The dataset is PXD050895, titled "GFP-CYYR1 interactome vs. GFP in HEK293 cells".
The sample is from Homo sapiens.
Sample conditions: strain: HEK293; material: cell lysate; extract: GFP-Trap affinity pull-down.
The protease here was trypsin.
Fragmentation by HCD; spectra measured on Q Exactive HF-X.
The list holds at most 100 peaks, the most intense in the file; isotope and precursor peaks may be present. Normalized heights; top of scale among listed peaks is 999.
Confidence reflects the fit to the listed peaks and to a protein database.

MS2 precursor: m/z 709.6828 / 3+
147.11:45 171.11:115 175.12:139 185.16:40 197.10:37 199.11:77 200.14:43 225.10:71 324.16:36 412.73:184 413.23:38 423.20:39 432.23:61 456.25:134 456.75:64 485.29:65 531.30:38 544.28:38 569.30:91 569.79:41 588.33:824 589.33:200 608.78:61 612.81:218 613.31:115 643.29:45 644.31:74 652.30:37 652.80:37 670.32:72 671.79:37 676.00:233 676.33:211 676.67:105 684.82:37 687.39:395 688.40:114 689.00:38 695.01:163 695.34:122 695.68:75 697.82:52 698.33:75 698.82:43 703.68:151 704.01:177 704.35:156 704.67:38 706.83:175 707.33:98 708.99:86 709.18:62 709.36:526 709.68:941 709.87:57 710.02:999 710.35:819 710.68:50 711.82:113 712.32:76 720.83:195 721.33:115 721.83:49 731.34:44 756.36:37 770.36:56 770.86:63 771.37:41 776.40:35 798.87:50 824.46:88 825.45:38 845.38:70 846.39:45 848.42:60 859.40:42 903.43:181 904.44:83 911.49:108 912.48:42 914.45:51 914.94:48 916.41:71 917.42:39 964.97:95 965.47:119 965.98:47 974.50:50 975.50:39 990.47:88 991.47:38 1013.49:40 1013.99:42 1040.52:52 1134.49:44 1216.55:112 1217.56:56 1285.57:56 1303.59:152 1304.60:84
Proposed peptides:
#1 TPTNARFDSPESHVGVAWR (99%)
Modifications: none; Monoisotopic mass: 2126.0293 Da; Share of listed intensity explained: 77%; Cleavages seen: 14 of 18; From protein: Cystathionine beta-synthase (CBS, P35520); Species: Homo sapiens; Observed mass: 2126.027 Da; Residues whose order the peaks leave open: N4-F7, A17-W18
Peak annotations: y1 at 175.12; y3 at 432.23; y4 at 531.30; y5 at 588.33; y6 at 687.39; y7 at 824.46; y7(2+) at 412.73; y8 at 911.49; y8(2+) at 456.25; y9 at 1040.52; y10(2+) at 569.30; y11(2+) at 612.81; y12(2+) at 670.32; y16(2+) at 914.45; y17(2+) at 964.97; y18(2+) at 1013.49; y18(3+) at 676.00; b2 at 199.11; b8 at 903.43; b9 at 990.47; b11 at 1216.55; b11(2+) at 608.78; b12 at 1303.59; b12(2+) at 652.30; b13(2+) at 720.83; b14(2+) at 770.36; b15(2+) at 798.87; b16(2+) at 848.42; b12-18 at 1285.57; b12-18(2+) at 643.29; b13-18(2+) at 711.82; a2 at 171.11; p-18(3+) at 703.68; p(3+) at 709.68; internal-SH-28 at 197.10; internal-SH at 225.10; internal-SHV at 324.16; y7(2+) isotope at 413.23; y8(2+) isotope at 456.75; y5 isotope at 589.33; y11(2+) isotope at 613.31; b12(2+) isotope at 652.80; y18(3+) isotope at 676.33; y18(3+) 2nd isotope at 676.67; y6 isotope at 688.40; p-18(3+) isotope at 704.01; p-18(3+) 2nd isotope at 704.35; p(3+) isotope at 710.02; p(3+) 2nd isotope at 710.35; b13-18(2+) isotope at 712.32; b13(2+) isotope at 721.33; b13(2+) 2nd isotope at 721.83; b14(2+) isotope at 770.86; b14(2+) 2nd isotope at 771.37; b8 isotope at 904.44; y16(2+) isotope at 914.94; y17(2+) isotope at 965.47; y17(2+) 2nd isotope at 965.98; y18(2+) isotope at 1013.99; b11 isotope at 1217.56; b12 isotope at 1304.60